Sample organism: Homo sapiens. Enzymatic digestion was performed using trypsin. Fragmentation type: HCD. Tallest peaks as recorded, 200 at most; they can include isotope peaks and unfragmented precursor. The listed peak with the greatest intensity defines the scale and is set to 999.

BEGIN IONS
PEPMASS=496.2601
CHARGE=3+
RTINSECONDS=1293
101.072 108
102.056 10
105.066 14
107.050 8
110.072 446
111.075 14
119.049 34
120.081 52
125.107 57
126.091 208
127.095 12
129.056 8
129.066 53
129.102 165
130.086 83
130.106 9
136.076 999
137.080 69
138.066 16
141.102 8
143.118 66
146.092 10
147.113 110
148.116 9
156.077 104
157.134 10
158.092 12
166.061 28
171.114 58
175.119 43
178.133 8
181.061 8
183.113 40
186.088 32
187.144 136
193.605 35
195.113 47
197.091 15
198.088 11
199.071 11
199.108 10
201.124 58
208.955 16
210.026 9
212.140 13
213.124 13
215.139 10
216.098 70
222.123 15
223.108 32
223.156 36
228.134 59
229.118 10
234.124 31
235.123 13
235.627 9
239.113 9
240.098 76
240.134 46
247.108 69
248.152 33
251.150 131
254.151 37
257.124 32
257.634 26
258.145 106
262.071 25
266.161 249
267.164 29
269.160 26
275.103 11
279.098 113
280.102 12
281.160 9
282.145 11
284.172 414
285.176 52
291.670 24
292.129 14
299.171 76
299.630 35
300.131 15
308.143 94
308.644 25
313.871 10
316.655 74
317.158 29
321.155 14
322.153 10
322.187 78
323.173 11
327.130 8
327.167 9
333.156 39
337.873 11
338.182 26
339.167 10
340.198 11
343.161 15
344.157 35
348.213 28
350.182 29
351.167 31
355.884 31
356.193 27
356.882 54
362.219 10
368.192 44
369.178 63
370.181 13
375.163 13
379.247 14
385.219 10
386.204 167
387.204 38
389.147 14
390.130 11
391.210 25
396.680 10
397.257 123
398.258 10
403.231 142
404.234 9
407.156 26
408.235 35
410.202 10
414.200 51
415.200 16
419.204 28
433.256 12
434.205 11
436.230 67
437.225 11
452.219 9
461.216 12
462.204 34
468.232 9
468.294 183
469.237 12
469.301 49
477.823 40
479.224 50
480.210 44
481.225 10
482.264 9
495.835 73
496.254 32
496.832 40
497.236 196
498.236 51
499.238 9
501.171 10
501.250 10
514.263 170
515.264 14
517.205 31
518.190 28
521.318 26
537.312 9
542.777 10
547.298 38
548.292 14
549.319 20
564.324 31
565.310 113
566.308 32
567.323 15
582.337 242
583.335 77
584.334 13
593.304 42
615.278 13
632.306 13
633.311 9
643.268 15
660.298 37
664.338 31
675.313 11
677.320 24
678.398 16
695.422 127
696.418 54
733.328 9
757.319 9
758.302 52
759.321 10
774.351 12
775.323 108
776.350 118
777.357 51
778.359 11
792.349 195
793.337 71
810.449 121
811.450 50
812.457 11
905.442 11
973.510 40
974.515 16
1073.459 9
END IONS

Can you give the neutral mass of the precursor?
1485.758 Da, i.e. (m/z − 1.00728) × 3.

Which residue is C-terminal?
K, that is, lysine.

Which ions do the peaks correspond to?
mz,ion
147.113,y1+
284.172,y2+
397.257,y3+
468.294,y4+
582.337,y5+
291.670,y5++
695.422,y6+
348.213,y6++
810.449,y7+
973.510,y8+
171.114,b1+
258.145,b2+
386.204,b3+
193.605,b3++
514.263,b4+
257.634,b4++
677.320,b5+
339.167,b5++
792.349,b6+
396.680,b6++
905.442,b7+
129.102,y1-H2O+
130.086,y1-NH3+
266.161,y2-H2O+
379.247,y3-H2O+
565.310,y5-NH3+
678.398,y6-NH3+
542.777,y9-NH3++
240.134,b2-H2O+
368.192,b3-H2O+
369.178,b3-NH3+
660.298,b5-NH3+
774.351,b6-H2O+
775.323,b6-NH3+
593.304,b10-H2O++
143.118,a1+
158.092,internal NA-CO
186.088,internal NA
198.088,internal SQ-H2O
201.124,internal DL-CO
216.098,internal SQ
223.156,internal LH-CO
228.134,internal LN
229.118,internal DL
251.150,internal LH
257.124,internal QQ
279.098,internal YD
292.129,internal QY
299.171,internal LNA
322.187,internal ALH
343.161,internal DLN
344.157,internal SQQ
407.156,internal QYD
414.200,internal DLNA
436.230,internal NALH
101.072,imm(Q)
110.072,imm(H)
136.076,imm(Y)
111.075,imm(H) M+1
130.106,y1-H2O+ M+1
137.080,imm(Y) M+1
148.116,y1+ M+1
267.164,y2-H2O+ M+1
280.102,internal YD M+1
285.176,y2+ M+1
370.181,b3-NH3+ M+1
387.204,b3+ M+1
398.258,y3+ M+1
415.200,internal DLNA M+1
469.301,y4+ M+1
515.264,b4+ M+1
811.450,y7+ M+1
812.457,y7+ M+2
974.515,y8+ M+1

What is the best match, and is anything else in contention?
{"(ac)-KSQQYDLNALHK": 0.99}

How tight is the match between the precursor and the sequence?
theoretical_mz=496.2598; error=+0.6 ppm.

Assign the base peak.
m/z 136.076 represents imm(Y), namely the immonium ion of tyrosine.

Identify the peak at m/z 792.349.
m/z 792.349 corresponds to b6+, i.e. the first 6 residues (KSQQYD), charge 1+.

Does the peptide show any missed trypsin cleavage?
1 skipped, after K1.